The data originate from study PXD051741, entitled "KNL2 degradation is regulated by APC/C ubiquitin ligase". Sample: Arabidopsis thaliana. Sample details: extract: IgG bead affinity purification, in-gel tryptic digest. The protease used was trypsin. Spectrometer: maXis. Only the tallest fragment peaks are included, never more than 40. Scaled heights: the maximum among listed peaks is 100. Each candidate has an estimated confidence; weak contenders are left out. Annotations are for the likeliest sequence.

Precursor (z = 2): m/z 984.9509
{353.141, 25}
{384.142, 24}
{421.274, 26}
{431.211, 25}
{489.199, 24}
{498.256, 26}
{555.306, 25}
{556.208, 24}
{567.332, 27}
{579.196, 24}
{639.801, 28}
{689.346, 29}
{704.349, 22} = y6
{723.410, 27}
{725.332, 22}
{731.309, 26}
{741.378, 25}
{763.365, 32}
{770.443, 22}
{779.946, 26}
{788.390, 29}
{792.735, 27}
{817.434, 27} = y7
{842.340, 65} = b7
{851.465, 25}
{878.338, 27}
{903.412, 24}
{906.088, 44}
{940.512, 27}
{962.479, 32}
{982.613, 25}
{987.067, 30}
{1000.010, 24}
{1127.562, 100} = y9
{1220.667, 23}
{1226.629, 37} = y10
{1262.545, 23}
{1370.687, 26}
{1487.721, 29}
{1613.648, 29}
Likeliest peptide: MGYEDFVYFILAEEDK [probable, 90%]
Modified residues: none | Mass error: +0.5 ppm | Bond coverage: 4 of 15 | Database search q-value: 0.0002 | Precursor neutral mass: 1967.887 Da | Residues the ladder does not order: M1-F6, Y8-F9, L11-K16